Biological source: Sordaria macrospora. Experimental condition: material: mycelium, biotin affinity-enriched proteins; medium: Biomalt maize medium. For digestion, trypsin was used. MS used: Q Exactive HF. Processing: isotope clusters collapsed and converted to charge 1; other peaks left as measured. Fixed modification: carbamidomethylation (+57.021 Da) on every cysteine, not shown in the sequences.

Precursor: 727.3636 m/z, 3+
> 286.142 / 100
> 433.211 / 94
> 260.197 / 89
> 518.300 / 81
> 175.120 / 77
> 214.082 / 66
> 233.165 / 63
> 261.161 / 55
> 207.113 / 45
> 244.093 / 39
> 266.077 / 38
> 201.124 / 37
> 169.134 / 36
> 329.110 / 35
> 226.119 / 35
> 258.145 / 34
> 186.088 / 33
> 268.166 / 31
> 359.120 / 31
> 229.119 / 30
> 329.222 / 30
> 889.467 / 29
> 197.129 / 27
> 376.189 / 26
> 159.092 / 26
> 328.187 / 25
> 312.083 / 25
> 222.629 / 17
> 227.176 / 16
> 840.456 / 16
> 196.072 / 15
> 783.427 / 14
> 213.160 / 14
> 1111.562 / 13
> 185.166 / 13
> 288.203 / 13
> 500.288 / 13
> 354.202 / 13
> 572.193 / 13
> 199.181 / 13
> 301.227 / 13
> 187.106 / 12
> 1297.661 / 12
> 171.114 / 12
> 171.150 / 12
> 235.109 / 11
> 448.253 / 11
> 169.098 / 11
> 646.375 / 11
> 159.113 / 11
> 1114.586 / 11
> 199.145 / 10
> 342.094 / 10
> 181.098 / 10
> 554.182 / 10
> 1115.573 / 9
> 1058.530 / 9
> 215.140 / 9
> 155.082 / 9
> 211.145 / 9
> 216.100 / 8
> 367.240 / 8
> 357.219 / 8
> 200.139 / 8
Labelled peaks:
- 186.088: a2
- 196.072: b2-H2O
- 214.082: b2
- 258.145: int(SVA)
- 260.197: y2
- 312.083: b3-NH3
- 328.187: int(DLV)
- 329.110: b3
- 357.219: y3-H2O
- 359.120: int(DQD)
- 554.182: b5-H2O
- 572.193: b5
- 646.375: y6
- 783.427: y7
- 1111.562: y10
- 1297.661: y12
Peptide: [Formyl]-GQDQDLVVSVAEQHGITDLK
Chance of being right: 40%